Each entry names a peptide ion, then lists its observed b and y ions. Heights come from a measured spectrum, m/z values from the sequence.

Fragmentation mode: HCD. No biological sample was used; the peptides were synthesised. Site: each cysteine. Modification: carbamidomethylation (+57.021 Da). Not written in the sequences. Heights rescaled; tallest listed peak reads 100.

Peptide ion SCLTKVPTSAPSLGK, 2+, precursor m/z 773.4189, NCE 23
147.113 2 y1
204.134 8 y2
248.070 10 b2
361.154 10 b3
462.202 20 b4
501.303 20 y5
572.340 3 y6
590.297 12 b5
593.346 3 y12^2+
649.888 9 y13^2+
689.365 69 b6
857.473 100 y9
956.541 27 y10
1045.535 10 b10
1084.636 11 y11
1185.684 8 y12
1298.768 2 y13
1342.703 2 b13
1399.725 3 b14

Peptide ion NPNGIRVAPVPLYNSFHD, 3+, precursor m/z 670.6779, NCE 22
134.045 6 y1
212.103 4 b2
271.104 3 y2
326.146 1 b3
376.214 3 b7^2+
391.659 1 y6^2+
411.733 25 b8^2+
460.259 26 b9^2+
496.727 100 y8^2+
505.204 2 y4
509.793 40 b10^2+
558.320 5 b11^2+
594.788 9 y10^2+
614.862 7 b12^2+
619.247 4 y5
696.393 2 b13^2+
782.310 11 y6
822.458 12 b8
842.944 5 y15^2+
895.394 9 y7
899.965 7 y16^2+
992.447 45 y8
1018.579 33 b10
1188.568 8 y10

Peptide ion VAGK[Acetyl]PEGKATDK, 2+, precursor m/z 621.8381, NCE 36
147.113 4 y1
171.113 19 b2
228.134 14 b3
262.140 3 y2
363.187 5 y3
398.240 8 b4
423.222 11 y8^2+
434.225 9 y4
508.275 4 y9^2+
536.785 3 y10^2+
562.320 3 y5
572.304 7 y11^2+
619.341 14 y6
748.384 5 y7
845.436 100 y8
1015.542 1 y9
1072.563 9 y10
1143.600 2 y11

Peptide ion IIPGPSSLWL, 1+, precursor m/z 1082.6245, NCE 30
227.175 2 b2
318.181 2 y2
652.366 6 b7
702.382 10 y6
759.404 2 y7
765.451 4 b8
856.456 100 y8
951.530 3 b9
969.540 2 y9

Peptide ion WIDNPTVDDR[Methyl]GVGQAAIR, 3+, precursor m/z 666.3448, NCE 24
300.171 15 b2
415.198 4 b3
471.286 3 y9^2+
528.799 11 y10^2+
586.313 8 y11^2+
615.357 1 y6
635.847 2 y12^2+
686.371 4 y13^2+
734.897 43 y14^2+
791.918 19 y15^2+
849.432 100 y16^2+
855.416 2 b16^2+
905.974 13 y17^2+
911.958 1 b17^2+
941.436 1 b8

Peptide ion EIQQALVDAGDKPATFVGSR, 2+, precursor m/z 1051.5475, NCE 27
319.172 33 y3
499.251 17 b4
570.288 83 b5
683.372 67 b6
766.907 17 y15^2+
782.441 50 b7
802.426 17 y16^2+
834.447 100 y8
866.455 33 y17^2+
897.468 17 b8
930.484 33 y18^2+
962.542 83 y9
1134.590 67 y11
1205.627 83 y12
1320.654 100 y13
1419.723 67 y14
1532.807 50 y15
1603.844 17 y16

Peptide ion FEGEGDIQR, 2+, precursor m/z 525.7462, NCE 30
175.119 6 y1
277.118 29 b2
303.178 5 y2
334.140 7 b3
416.262 13 y3
463.182 2 b4
531.289 4 y4
588.310 28 y5
717.353 7 y6
774.374 100 y7
903.417 15 y8